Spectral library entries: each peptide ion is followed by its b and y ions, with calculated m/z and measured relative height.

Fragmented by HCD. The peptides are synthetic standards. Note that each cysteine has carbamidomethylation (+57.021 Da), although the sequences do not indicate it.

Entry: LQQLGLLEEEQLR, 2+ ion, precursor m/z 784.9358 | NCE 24
-----
Peak: 175.12 / 10.0 [y1]
Peak: 242.15 / 95.0 [b2]
Peak: 288.20 / 8.0 [y2]
Peak: 370.21 / 94.0 [b3]
Peak: 416.26 / 11.0 [y3]
Peak: 458.74 / 1.0 [y7^2]
Peak: 483.29 / 34.0 [b4]
Peak: 540.31 / 14.0 [b5]
Peak: 543.79 / 1.0 [y9^2]
Peak: 545.30 / 14.0 [y4]
Peak: 600.34 / 2.0 [y10^2]
Peak: 653.40 / 23.0 [b6]
Peak: 664.36 / 41.0 [y11^2]
Peak: 674.35 / 27.0 [y5]
Peak: 728.39 / 9.0 [y12^2]
Peak: 766.48 / 12.0 [b7]
Peak: 803.39 / 57.0 [y6]
Peak: 895.52 / 4.0 [b8]
Peak: 916.47 / 65.0 [y7]
Peak: 1024.57 / 2.0 [b9]
Peak: 1029.56 / 20.0 [y8]
Peak: 1086.58 / 100.0 [y9]
Peak: 1153.61 / 2.0 [b10]
Peak: 1199.66 / 43.0 [y10]
Peak: 1281.67 / 2.0 [b11]
Peak: 1327.72 / 41.0 [y11]
Peak: 1394.75 / 1.0 [b12]
-----

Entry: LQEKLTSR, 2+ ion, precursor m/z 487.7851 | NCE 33
-----
Peak: 175.12 / 23.0 [y1]
Peak: 242.15 / 30.0 [b2]
Peak: 262.15 / 6.0 [y2]
Peak: 302.69 / 2.0 [y5^2]
Peak: 363.20 / 21.0 [y3]
Peak: 367.21 / 1.0 [y6^2]
Peak: 371.19 / 6.0 [b3]
Peak: 431.24 / 15.0 [y7^2]
Peak: 476.28 / 35.0 [y4]
Peak: 499.29 / 2.0 [b4]
Peak: 604.38 / 37.0 [y5]
Peak: 612.37 / 2.0 [b5]
Peak: 733.42 / 100.0 [y6]
Peak: 861.48 / 11.0 [y7]
-----

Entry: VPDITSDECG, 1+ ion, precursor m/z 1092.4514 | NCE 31
-----
Peak: 197.13 / 15.0 [b2]
Peak: 236.07 / 40.0 [y2]
Peak: 312.16 / 100.0 [b3]
Peak: 365.11 / 11.0 [y3]
Peak: 425.24 / 65.0 [b4]
Peak: 526.29 / 46.0 [b5]
Peak: 567.17 / 9.0 [y5]
Peak: 613.32 / 11.0 [b6]
Peak: 668.22 / 26.0 [y6]
Peak: 728.35 / 71.0 [b7]
Peak: 781.30 / 10.0 [y7]
Peak: 857.39 / 45.0 [b8]
Peak: 993.38 / 47.0 [y9]
-----

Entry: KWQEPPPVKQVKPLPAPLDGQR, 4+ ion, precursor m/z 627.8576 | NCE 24
-----
Peak: 175.12 / 6.9 [y1]
Peak: 335.17 / 10.3 [b5^2]
Peak: 343.19 / 89.6 [y6^2]
Peak: 360.20 / 24.1 [y3]
Peak: 383.70 / 13.8 [b6^2]
Peak: 427.23 / 44.8 [y8^2]
Peak: 432.22 / 3.4 [b7^2]
Peak: 443.24 / 6.9 [b3]
Peak: 475.23 / 31.0 [y4]
Peak: 514.96 / 6.9 [b13^3]
Peak: 532.30 / 3.4 [y10^2]
Peak: 552.66 / 20.7 [b14^3]
Peak: 572.28 / 41.4 [b4]
Peak: 585.01 / 6.9 [b15^3]
Peak: 588.31 / 24.1 [y5]
Peak: 608.69 / 27.6 [b16^3]
Peak: 614.03 / 10.3 [y17^3]
Peak: 641.04 / 10.3 [b17^3]
Peak: 645.88 / 3.4 [y12^2]
Peak: 646.38 / 48.3 [y18^3]
Peak: 659.37 / 13.8 [b11^2]
Peak: 669.34 / 13.8 [b5]
Peak: 685.36 / 100.0 [y6]
Peak: 709.91 / 6.9 [y13^2]
Peak: 717.08 / 3.4 [b19^3]
Peak: 723.42 / 10.3 [b12^2]
Peak: 732.08 / 3.4 [y20^3]
Peak: 756.40 / 13.8 [y7]
Peak: 773.96 / 10.3 [y14^2]
Peak: 794.11 / 13.8 [y21^3]
Peak: 828.49 / 34.5 [b14^2]
Peak: 853.45 / 44.8 [y8]
Peak: 872.02 / 6.9 [y16^2]
Peak: 912.53 / 17.2 [b16^2]
Peak: 920.54 / 3.4 [y17^2]
Peak: 962.51 / 6.9 [b8]
Peak: 969.07 / 6.9 [y18^2]
Peak: 1063.59 / 6.9 [y10]
-----

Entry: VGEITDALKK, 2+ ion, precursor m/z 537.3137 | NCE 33
-----
Peak: 147.11 / 22.0 [y1]
Peak: 157.10 / 42.0 [b2]
Peak: 275.21 / 21.0 [y2]
Peak: 286.14 / 58.0 [b3]
Peak: 338.21 / 2.0 [y6^2]
Peak: 388.29 / 6.0 [y3]
Peak: 394.75 / 7.0 [y7^2]
Peak: 399.22 / 6.0 [b4]
Peak: 459.27 / 6.0 [y8^2]
Peak: 459.33 / 16.0 [y4]
Peak: 487.78 / 34.0 [y9^2]
Peak: 500.27 / 3.0 [b5]
Peak: 574.36 / 23.0 [y5]
Peak: 675.40 / 100.0 [y6]
Peak: 686.34 / 2.0 [b7]
Peak: 788.49 / 60.0 [y7]
Peak: 917.53 / 28.0 [y8]
Peak: 974.55 / 96.0 [y9]
-----

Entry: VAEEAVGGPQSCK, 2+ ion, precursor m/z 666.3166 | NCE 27
-----
Peak: 147.11 / 3.0 [y1]
Peak: 171.11 / 17.0 [b2]
Peak: 300.16 / 15.0 [b3]
Peak: 307.14 / 6.0 [y2]
Peak: 394.18 / 10.0 [y3]
Peak: 416.70 / 2.0 [y8^2]
Peak: 429.20 / 11.0 [b4]
Peak: 500.24 / 29.0 [b5]
Peak: 581.26 / 6.0 [y11^2]
Peak: 599.30 / 12.0 [b6]
Peak: 616.78 / 2.0 [y12^2]
Peak: 619.29 / 11.0 [y5]
Peak: 656.33 / 4.0 [b7]
Peak: 676.31 / 25.0 [y6]
Peak: 713.35 / 2.0 [b8]
Peak: 733.33 / 100.0 [y7]
Peak: 832.40 / 41.0 [y8]
Peak: 903.44 / 26.0 [y9]
Peak: 938.46 / 1.0 [b10]
Peak: 1032.48 / 15.0 [y10]
Peak: 1161.52 / 10.0 [y11]
Peak: 1232.56 / 3.0 [y12]
-----

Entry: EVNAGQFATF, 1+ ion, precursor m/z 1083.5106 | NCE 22
-----
Peak: 267.13 / 3.0 [y2]
Peak: 343.16 / 6.0 [b3]
Peak: 414.20 / 12.0 [b4]
Peak: 471.22 / 8.0 [b5]
Peak: 485.24 / 9.0 [y4]
Peak: 599.28 / 66.0 [b6]
Peak: 613.30 / 17.0 [y5]
Peak: 670.32 / 24.0 [y6]
Peak: 741.36 / 19.0 [y7]
Peak: 746.35 / 80.0 [b7]
Peak: 817.38 / 100.0 [b8]
Peak: 855.40 / 34.0 [y8]
Peak: 918.43 / 73.0 [b9]
-----

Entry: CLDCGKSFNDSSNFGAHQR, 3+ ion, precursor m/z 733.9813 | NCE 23
-----
Peak: 175.12 / 15.0 [y1]
Peak: 274.12 / 28.0 [b2]
Peak: 284.65 / 5.0 [y5^2]
Peak: 303.18 / 24.0 [y2]
Peak: 358.19 / 5.0 [y6^2]
Peak: 389.15 / 26.0 [b3]
Peak: 415.21 / 12.0 [y7^2]
Peak: 440.24 / 18.0 [y3]
Peak: 458.72 / 18.0 [y8^2]
Peak: 502.24 / 41.0 [y9^2]
Peak: 511.27 / 12.0 [y4]
Peak: 541.72 / 10.0 [b9^2]
Peak: 549.18 / 4.0 [b4]
Peak: 559.75 / 4.0 [y10^2]
Peak: 568.30 / 74.0 [y5]
Peak: 599.24 / 19.0 [b10^2]
Peak: 616.77 / 4.0 [y11^2]
Peak: 642.75 / 17.0 [b11^2]
Peak: 686.27 / 5.0 [b12^2]
Peak: 715.36 / 36.0 [y6]
Peak: 743.29 / 16.0 [b13^2]
Peak: 816.82 / 25.0 [b14^2]
Peak: 826.38 / 26.0 [y15^2]
Peak: 829.41 / 20.0 [y7]
Peak: 880.85 / 11.0 [b16^2]
Peak: 906.40 / 42.0 [y16^2]
Peak: 916.44 / 14.0 [y8]
Peak: 949.38 / 26.0 [b17^2]
Peak: 963.91 / 100.0 [y17^2]
Peak: 1013.41 / 12.0 [b18^2]
Peak: 1118.50 / 5.0 [y10]
Peak: 1197.47 / 15.0 [b10]
-----

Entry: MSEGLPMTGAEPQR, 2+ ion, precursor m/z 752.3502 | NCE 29
-----
Peak: 219.08 / 4.0 [b2]
Peak: 348.12 / 1.0 [b3]
Peak: 400.23 / 8.0 [y3]
Peak: 405.14 / 9.0 [b4]
Peak: 493.74 / 11.0 [y9^2]
Peak: 518.23 / 4.0 [b5]
Peak: 529.27 / 2.0 [y4]
Peak: 600.31 / 1.0 [y5]
Peak: 657.33 / 6.0 [y6]
Peak: 758.38 / 9.0 [y7]
Peak: 889.42 / 4.0 [y8]
Peak: 986.47 / 100.0 [y9]
Peak: 1099.56 / 2.0 [y10]
Peak: 1156.58 / 5.0 [y11]
Peak: 1285.62 / 1.0 [y12]
-----

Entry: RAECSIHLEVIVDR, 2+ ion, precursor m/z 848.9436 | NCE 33
-----
Peak: 175.12 / 100.0 [y1]
Peak: 357.19 / 8.0 [b3]
Peak: 389.21 / 6.0 [y3]
Peak: 427.70 / 12.0 [b7^2]
Peak: 484.24 / 7.0 [b8^2]
Peak: 548.76 / 58.0 [b9^2]
Peak: 598.30 / 35.0 [b10^2]
Peak: 601.37 / 21.0 [y5]
Peak: 654.84 / 11.0 [b11^2]
Peak: 717.33 / 6.0 [b6]
Peak: 735.37 / 6.0 [y12^2]
Peak: 761.89 / 9.0 [b13^2]
Peak: 770.89 / 13.0 [y13^2]
Peak: 843.49 / 7.0 [y7]
Peak: 854.39 / 6.0 [b7]
Peak: 980.55 / 13.0 [y8]
Peak: 1096.52 / 14.0 [b9]
Peak: 1180.67 / 6.0 [y10]
Peak: 1340.70 / 7.0 [y11]
Peak: 1522.77 / 47.0 [b13]
Peak: 1540.78 / 11.0 [y13]
-----